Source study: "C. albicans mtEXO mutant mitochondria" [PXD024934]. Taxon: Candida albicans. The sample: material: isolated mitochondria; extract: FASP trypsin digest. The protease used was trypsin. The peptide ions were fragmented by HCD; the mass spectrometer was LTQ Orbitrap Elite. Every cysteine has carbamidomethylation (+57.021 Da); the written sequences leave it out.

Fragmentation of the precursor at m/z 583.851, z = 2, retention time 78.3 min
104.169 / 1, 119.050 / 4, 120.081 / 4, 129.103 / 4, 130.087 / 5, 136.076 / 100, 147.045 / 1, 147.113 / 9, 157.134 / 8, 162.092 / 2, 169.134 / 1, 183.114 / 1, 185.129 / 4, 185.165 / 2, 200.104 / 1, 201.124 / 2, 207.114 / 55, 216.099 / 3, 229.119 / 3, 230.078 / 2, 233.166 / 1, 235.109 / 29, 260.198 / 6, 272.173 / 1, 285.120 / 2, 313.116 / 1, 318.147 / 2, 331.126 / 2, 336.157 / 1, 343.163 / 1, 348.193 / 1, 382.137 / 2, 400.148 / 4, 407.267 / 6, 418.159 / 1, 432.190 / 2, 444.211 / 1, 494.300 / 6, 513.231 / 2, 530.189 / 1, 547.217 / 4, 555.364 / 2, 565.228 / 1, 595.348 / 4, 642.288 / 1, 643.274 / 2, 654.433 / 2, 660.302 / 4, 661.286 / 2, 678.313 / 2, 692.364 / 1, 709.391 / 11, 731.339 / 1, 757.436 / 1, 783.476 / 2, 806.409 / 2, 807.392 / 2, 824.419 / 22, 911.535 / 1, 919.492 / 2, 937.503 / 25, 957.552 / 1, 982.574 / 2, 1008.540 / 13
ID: AIAQEVGILPR [90%]
PTMs: none | Formula: C52H91N15O15 | Monoisotopic mass: 1165.6819 Da | Bond coverage: 6 of 10 | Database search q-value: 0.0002 | Species: Candida albicans | Stretches of unproven order: A1-I2, G7-L9, P10-R11
Interpreted peaks: a2 at 157.13, b2 at 185.13, y5 at 555.36, y9 at 982.57, y6 at 654.43, y7 at 783.48, y2 at 272.17, y8 at 911.54